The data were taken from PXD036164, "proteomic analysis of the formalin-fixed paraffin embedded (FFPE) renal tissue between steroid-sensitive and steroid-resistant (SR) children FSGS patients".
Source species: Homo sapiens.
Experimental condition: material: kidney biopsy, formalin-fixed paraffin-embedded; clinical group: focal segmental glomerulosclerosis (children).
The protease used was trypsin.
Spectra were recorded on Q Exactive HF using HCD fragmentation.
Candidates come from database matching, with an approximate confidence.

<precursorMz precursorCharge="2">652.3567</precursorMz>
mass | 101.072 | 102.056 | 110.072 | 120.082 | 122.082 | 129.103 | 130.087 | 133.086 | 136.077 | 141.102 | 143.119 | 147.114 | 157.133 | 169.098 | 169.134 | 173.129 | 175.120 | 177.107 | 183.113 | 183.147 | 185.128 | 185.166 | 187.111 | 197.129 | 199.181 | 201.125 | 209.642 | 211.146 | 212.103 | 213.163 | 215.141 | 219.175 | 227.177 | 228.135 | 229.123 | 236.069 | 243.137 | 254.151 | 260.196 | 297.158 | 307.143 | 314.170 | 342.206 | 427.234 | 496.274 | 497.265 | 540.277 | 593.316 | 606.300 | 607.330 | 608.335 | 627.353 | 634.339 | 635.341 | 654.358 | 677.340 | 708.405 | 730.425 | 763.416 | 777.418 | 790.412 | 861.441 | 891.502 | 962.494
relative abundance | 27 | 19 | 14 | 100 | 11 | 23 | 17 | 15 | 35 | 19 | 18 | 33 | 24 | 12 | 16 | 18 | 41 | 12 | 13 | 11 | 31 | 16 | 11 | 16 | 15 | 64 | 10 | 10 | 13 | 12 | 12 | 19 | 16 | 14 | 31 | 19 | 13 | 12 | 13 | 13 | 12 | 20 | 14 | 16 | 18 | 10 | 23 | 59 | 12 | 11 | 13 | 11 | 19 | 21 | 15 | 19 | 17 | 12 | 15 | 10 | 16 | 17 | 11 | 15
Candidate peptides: {"DILTAIAADLC[Carbamidomethyl]K": "99%"}
Molecular formula: C56H98N14O19S; Precursor mass error: +10.4 ppm; Explained intensity: 21%; Bond coverage: 7 of 11; Species: Homo sapiens; Observed mass: 1302.699 Da; Order taken from the database: D1-L3, A8-L10
Ion assignments:
- 201.13: a2
- 147.11: y1
- 129.10: y1-H2O
- 677.34: y6
- 496.27: b5-H2O
- 861.44: y8
- 130.09: y1-NH3
- 790.41: y7
- 962.49: y9
- 342.21: b3
- 307.14: y2
- 606.30: y5